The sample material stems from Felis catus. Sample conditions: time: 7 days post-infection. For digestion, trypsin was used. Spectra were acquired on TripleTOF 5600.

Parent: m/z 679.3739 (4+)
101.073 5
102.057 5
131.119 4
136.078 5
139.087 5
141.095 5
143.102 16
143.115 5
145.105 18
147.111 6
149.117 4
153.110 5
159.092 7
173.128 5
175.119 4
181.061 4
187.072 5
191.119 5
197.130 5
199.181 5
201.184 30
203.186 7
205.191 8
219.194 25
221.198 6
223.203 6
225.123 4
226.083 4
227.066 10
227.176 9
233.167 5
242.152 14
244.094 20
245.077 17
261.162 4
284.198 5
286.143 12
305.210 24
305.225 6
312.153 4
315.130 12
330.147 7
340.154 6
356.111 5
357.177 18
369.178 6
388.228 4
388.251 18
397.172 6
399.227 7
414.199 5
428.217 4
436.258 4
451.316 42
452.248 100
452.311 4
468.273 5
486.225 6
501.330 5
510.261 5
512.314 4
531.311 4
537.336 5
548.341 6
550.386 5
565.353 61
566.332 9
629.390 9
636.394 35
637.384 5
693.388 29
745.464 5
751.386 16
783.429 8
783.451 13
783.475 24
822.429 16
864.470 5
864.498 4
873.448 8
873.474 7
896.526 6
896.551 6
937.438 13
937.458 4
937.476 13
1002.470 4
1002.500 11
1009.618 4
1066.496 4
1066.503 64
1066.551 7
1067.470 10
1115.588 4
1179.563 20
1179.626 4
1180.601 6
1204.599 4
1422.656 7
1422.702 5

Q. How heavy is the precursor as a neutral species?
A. The value is 2713.466 Da, the product of (m/z − 1.00728) and 4.

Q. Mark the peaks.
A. internal AVL (284.198), whole tag (305.210), internal QDA (315.130), internal LQD (357.177), internal QDAV (414.199), y1 (451.316), b1 (452.248), b2-64 (501.330), a2 (537.336), y2-17 (548.341), y2 (565.353), b3-64 (629.390), y3 (636.394), b3 (693.388), y4 (783.475), b4 (822.429), y5 (896.551), b5 (937.458), b6-64 (1002.500), y6 (1009.618), b6 (1066.503), b7-64 (1115.588), b9 (1422.656)

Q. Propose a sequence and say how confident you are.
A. [iTRAQ8plex]-M[Oxidation]LQEDELQDAVLLLFANK[iTRAQ8plex]
ID confidence: confident, 99%

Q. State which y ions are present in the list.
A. y1, y2, y3, y4, y5 and y6.

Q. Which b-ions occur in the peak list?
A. b1, b3, b4, b5, b6 and b9.

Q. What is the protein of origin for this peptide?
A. ADP-ribosylation factor (A0ABI7ZT40), residues 120 to 137; it is shared, with other genes numbering 1.

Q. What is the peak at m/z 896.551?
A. The peak at m/z 896.551 comes from y5, that is, the last 5 residues (LFANK), charge 1+.